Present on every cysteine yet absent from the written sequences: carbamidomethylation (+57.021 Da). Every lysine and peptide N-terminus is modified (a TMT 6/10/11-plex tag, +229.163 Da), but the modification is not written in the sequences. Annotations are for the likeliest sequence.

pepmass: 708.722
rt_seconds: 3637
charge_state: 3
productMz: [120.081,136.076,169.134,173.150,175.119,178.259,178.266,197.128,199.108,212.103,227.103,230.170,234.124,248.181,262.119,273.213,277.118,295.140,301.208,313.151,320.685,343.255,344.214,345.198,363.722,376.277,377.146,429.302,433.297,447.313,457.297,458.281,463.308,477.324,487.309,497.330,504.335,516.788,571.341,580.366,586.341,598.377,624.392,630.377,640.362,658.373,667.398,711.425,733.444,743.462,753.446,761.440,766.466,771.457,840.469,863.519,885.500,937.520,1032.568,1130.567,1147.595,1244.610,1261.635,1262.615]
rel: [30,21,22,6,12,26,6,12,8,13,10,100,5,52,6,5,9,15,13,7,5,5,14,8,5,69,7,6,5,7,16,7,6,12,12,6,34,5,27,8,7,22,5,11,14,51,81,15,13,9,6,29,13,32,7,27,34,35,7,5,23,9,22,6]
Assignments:
y1	376.28
y2	504.34
y3	667.40
y4	766.47
y5	863.52
b1	344.21
b2	457.30
b3	571.34
b4	658.37
b5	771.46
b6	885.50
b7	1032.57
b8	1147.60
b9	1261.64
y2-NH3	487.31
b4-H2O	640.36
b5-H2O	753.45
b8-NH3	1130.57
b9-NH3	1244.61
a2	429.30
a4	630.38
a5	743.46
int(PV-CO)	169.13
int(PV)	197.13
int(NP)	212.10
int(NF-CO)	234.12
int(NF)	262.12
int(NFD)	377.15
imm. F	120.08
imm. Y	136.08
tag ion	230.17
Call: NINSINFDNPVYQK (confidence 99%)
Mods: only the fixed ones
Elemental formula: C90[13C]8H152N22[15N]2O28
Theoretical neutral mass: 2123.1417 Da
Matched intensity: 66%
Bonds covered: 13 of 13
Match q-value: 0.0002
Precursor neutral mass: 2123.144 Da

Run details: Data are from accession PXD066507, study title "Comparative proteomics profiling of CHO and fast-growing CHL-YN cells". The biological source of the sample is Cricetulus griseus. Proteins were cut into peptides with trypsin. Spectra from Orbitrap Fusion Lumos, fragmentation method HCD.